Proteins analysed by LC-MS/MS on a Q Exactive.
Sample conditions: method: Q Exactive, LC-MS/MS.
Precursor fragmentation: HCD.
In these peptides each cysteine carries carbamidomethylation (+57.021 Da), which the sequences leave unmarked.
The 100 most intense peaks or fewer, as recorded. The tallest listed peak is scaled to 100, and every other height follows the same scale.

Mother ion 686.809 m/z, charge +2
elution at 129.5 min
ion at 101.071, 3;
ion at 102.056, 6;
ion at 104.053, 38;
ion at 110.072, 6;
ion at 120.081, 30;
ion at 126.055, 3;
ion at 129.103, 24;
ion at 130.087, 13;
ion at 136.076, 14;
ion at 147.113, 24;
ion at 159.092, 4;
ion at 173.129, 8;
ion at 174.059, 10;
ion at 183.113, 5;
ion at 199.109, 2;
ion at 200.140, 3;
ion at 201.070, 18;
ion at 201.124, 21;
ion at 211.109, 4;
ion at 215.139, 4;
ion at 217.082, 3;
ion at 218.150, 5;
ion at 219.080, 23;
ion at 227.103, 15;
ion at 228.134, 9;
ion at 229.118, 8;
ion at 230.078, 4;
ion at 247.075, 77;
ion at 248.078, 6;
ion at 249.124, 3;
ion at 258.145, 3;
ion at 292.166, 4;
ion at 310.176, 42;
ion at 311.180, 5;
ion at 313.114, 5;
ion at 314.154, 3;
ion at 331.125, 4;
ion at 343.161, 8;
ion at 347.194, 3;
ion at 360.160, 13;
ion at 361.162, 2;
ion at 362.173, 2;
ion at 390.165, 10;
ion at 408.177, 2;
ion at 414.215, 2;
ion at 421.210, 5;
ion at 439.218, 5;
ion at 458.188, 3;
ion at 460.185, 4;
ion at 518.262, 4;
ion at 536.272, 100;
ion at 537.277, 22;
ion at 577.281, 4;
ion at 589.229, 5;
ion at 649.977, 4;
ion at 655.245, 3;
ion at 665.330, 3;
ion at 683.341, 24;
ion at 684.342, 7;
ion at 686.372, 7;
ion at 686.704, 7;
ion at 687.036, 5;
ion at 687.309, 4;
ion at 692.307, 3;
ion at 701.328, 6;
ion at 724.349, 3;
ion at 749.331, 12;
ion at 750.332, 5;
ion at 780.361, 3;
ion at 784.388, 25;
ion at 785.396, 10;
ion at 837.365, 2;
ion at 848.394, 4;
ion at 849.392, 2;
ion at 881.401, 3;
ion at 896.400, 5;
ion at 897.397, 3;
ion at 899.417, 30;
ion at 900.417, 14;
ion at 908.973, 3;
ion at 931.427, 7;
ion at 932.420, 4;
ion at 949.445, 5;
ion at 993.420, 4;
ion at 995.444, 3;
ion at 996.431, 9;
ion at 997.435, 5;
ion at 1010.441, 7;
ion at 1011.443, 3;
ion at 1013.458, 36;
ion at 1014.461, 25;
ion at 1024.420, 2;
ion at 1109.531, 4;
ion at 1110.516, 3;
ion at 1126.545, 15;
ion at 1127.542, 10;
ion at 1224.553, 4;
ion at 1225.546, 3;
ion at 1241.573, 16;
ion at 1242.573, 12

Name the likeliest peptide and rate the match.
MDLNDTFPEYK
Match confidence: near certain

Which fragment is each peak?
| m/z | ion |
|---|---|
| 536.272 | y(4) |
| 247.075 | b(2) |
| 310.176 | y(2) |
| 104.053 | immonium M |
| 1013.458 | y(8) |
| 899.417 | y(7) |
| 120.081 | immonium F |
| 1014.461 | y(8)+i |
| 784.388 | y(6) |
| 683.341 | y(5) |
| 147.113 | y(1) |
| 129.103 | y(1)-H2O |
| 219.080 | a(2) |
| 537.277 | y(4)+i |
| 201.124 | internal DL-CO |
| 1241.573 | y(10) |
| 1126.545 | y(9) |
| 227.103 | internal PE |
| 900.417 | y(7)+i |
| 136.076 | immonium Y |
| 360.160 | b(3) |
| 130.087 | y(1)-NH3 |
| 1242.573 | y(10)+i |
| 1127.542 | y(9)+i |
| 785.396 | y(6)+i |
| 390.165 | internal PEY |
| 228.134 | internal LN |
| 996.431 | y(8)-NH3 |
| 229.118 | internal DL |
| 343.161 | internal DLN |
| 684.342 | y(5)+i |
| 248.078 | b(2)+i |
| 102.056 | immonium E |
| 439.218 | y(3) |
| 311.180 | y(2)+i |
| 313.114 | internal NDT-H2O |
| 589.229 | b(5) |
| 997.435 | y(8)-NH3+i |
| 421.210 | y(3)-H2O |
| 230.078 | internal ND |
| 1224.553 | y(10)-NH3 |
| 331.125 | internal NDT |
| 518.262 | y(4)-H2O |
| 292.166 | y(2)-H2O |
| 995.444 | y(8)-H2O |
| 1225.546 | y(10)-NH3+i |
| 881.401 | y(7)-H2O |
| 217.082 | internal DT |
| 665.330 | y(5)-H2O |
| 458.188 | internal DLND |
| 200.140 | internal LN-CO |
| 249.124 | internal TF |
| 199.109 | internal PE-CO |
| 361.162 | b(3)+i |

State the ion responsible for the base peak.
The ion at m/z 536.272 is y(4), corresponding to the last 4 residues (PEYK), charge 1+.

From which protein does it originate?
Guanine deaminase (GDA, Q9Y2T3), residues 171 to 181.

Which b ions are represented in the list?
b2, b3 and b5.

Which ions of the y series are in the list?
y1, y2, y3, y4, y5, y6, y7, y8, y9 and y10.